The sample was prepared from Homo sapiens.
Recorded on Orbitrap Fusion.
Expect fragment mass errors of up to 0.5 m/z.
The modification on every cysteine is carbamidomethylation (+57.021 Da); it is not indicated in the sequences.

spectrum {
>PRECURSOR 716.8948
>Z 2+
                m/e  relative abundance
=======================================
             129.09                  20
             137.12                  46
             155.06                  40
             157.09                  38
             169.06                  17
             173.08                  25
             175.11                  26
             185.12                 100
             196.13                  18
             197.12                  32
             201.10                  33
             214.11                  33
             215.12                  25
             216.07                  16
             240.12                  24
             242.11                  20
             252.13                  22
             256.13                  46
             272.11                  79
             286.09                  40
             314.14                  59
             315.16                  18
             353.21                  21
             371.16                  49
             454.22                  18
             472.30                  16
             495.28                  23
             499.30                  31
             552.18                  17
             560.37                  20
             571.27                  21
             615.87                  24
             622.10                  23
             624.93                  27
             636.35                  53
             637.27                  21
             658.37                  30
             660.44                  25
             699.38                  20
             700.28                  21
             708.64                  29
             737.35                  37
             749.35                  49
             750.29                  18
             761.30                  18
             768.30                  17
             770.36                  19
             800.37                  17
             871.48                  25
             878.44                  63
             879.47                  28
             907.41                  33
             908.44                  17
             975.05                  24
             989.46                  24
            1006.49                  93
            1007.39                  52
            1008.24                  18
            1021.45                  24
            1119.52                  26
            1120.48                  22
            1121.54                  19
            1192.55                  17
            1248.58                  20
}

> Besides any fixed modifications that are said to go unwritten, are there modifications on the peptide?
Yes, the peptide bears a heavy SILAC label on R12.

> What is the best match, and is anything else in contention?
LAEIQELHQSVR[Label:13C(6)15N(4)], probability 0.99

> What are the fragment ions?
157.09 [a2] | 185.12 [y1 or b2] | 286.09 [a3] | 314.14 [b3] | 353.21 [y3-H2O] | 371.16 [y3] | 499.30 [y4] | 560.37 [y9 2+] | 624.93 [y10 2+ or b11 2+] | 636.35 [y5] | 637.27 [y5 iso1] | 660.44 [y11 2+] | 749.35 [y6] | 750.29 [y6 iso1] | 878.44 [y7] | 879.47 [y7 iso1] | 989.46 [y8-NH3] | 1006.49 [y8] | 1007.39 [y8 iso1] | 1119.52 [y9] | 1120.48 [y9 iso1] | 1248.58 [y10 or b11]

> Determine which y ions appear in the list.
y3, y4, y5, y6, y7, y8, y9 and y11.